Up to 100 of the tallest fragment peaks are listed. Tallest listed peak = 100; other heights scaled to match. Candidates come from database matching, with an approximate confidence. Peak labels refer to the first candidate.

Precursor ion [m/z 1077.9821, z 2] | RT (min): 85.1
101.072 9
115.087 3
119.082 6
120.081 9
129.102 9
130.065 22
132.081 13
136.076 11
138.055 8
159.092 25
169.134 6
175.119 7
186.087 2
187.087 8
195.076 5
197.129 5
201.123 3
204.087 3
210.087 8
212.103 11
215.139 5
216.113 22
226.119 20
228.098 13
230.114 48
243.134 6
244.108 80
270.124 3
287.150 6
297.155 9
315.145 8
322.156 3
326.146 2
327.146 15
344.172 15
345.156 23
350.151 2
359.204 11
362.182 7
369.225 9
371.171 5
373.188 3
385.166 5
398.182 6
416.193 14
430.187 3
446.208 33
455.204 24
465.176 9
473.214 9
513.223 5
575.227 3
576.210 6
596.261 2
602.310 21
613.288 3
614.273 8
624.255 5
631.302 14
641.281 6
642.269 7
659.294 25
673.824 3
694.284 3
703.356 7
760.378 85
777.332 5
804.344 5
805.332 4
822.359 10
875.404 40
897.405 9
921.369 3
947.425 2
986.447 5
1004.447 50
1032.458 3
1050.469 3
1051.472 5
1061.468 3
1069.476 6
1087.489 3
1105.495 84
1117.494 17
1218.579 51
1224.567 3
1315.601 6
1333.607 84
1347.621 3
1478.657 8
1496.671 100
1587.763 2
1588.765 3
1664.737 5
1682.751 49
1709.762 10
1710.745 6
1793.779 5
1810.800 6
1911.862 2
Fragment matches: 446.208 is y4, 602.310 is y5, 703.356 is y6, 760.378 is y7, 875.404 is y8, 1004.447 is y9, 1105.495 is y10, 1218.579 is y11, 1333.607 is y12, 1496.671 is y13, 1682.751 is y14, 1810.800 is y15, 1911.862 is y16, 244.108 is b2, 345.156 is b3, 473.214 is b4, 659.294 is b5, 822.359 is b6, 1050.469 is b8, 1709.762 is b14, 1087.489 is y10-H2O, 1315.601 is y12-H2O, 1478.657 is y13-H2O, 1664.737 is y14-H2O, 1793.779 is y15-NH3, 947.425 is y16-H2O^2+, 327.146 is b3-H2O, 455.204 is b4-H2O, 641.281 is b5-H2O, 642.269 is b5-NH3, 804.344 is b6-H2O, 805.332 is b6-NH3, 1032.458 is b8-H2O, 216.113 is a2, 631.302 is a5, 1069.476 is p-NH3^2+, 197.129 is internal LT-H2O, 212.103 is internal TQ-H2O, 215.139 is internal LT, 226.119 is internal PQ, 230.114 is internal TQ, 287.150 is internal QW-CO, 297.155 is internal PQA, 315.145 is internal QW, 322.156 is internal WY-CO, 350.151 is internal WY, 398.182 is internal WTQ-H2O, 416.193 is internal WTQ, 465.176 is internal WYD, 101.072 is imm Q, 136.076 is imm Y, 159.092 is imm W
Top candidate: GWTQWYDLTEDGTRPQAM
Conf.: 99%
Also possible: none
Molecular formula: C95H135N25O31S; Theoretical neutral mass: 2153.9477 Da; Error: +0.9 ppm; Intensity explained: 79%; Bonds covered: 13 of 17; Protein: Extended synaptotagmin-2 (ESYT2, A0FGR8); Location: 903-920; Species: Homo sapiens; Residues whose order the peaks leave open: G1-W2, P15-M18

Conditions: The sample was prepared from Homo sapiens. Sample details: material: kidney tissue; method: LC-MS/MS, Q Exactive HF. Method used for fragmentation: HCD.